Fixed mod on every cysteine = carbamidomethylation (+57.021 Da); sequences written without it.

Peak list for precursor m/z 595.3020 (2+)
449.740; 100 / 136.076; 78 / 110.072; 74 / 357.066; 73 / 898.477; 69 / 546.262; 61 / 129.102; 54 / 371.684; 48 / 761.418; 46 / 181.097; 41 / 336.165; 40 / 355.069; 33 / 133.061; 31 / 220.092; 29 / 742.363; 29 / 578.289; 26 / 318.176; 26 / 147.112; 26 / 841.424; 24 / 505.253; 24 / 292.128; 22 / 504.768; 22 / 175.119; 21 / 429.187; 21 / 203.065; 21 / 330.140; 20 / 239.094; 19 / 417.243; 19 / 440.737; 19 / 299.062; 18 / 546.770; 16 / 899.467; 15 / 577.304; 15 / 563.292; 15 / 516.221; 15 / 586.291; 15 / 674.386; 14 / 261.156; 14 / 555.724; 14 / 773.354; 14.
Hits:
1. YQHSSAVVGNK | 0.99
Modifications: none
Calculated mass: 1188.5887 Da
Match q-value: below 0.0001
Observed mass: 1188.589 Da
Order not shown by the fragments: Y1-Q2, S5-V7
Marked peaks: 110.072 imm(H), 129.102 y1-18, 136.076 imm(Y), 147.112 y1, 261.156 y2, 292.128 b2, 318.176 y3, 417.243 y4, 429.187 b3, 440.737 y9-18^2+, 449.740 y9^2+, 504.768 y10-18^2+, 505.253 y10-17^2+, 516.221 b4, 586.291 prec-18^2+, 674.386 y7, 761.418 y8, 773.354 b7, 898.477 y9

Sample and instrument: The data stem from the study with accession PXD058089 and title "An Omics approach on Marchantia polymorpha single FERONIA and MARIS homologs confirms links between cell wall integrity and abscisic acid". Origin (species): Marchantia polymorpha. Recorded for this sample: run type: fraction series; material: thallus with rhizoids; pooled conditions: Tak-1, Tak-2, Mpfer-1, Mpmri-1; extract: strong cation exchange fractionation; fraction: SCX fraction 8. The peptides result from digestion with trypsin. MS/MS on Q Exactive Plus, fragmentation by HCD.